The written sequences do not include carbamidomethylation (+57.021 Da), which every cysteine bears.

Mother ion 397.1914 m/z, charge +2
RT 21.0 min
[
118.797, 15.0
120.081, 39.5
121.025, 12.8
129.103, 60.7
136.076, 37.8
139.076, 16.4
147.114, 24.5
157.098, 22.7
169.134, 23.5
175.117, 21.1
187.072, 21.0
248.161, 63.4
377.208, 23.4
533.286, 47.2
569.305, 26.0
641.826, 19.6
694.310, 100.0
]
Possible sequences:
#1 VGEMETK (firm, 98%)
Mods: none
Chemical formula: C32H56N8O13S
Calculated monoisotopic mass: 792.3688 Da
Precursor error: -0.6 ppm
Explained intensity: 55%
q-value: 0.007
Protein: KH domain-containing RNA-binding protein QKI (QKI, Q96PU8)
Organism: Homo sapiens
Measured neutral mass: 792.368 Da
Order not fixed by the main ion series: E3-M4
Explained peaks: 147.114 = y1 | 248.161 = y2 | 377.208 = y3 | 694.310 = y6 | 157.098 = b2 | 129.103 = a2 | 187.072 = internal GE

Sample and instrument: Derived from Homo sapiens. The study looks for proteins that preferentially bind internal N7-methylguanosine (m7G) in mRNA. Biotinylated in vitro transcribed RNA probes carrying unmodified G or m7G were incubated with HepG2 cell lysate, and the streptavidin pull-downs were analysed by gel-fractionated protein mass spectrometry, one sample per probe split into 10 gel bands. Sample conditions: strain: HepG2; material: cell lysate; extract: biotinylated RNA probe streptavidin pull-down; fraction: gel band 06. Protease: trypsin. Note that the instrument was Orbitrap Fusion Lumos.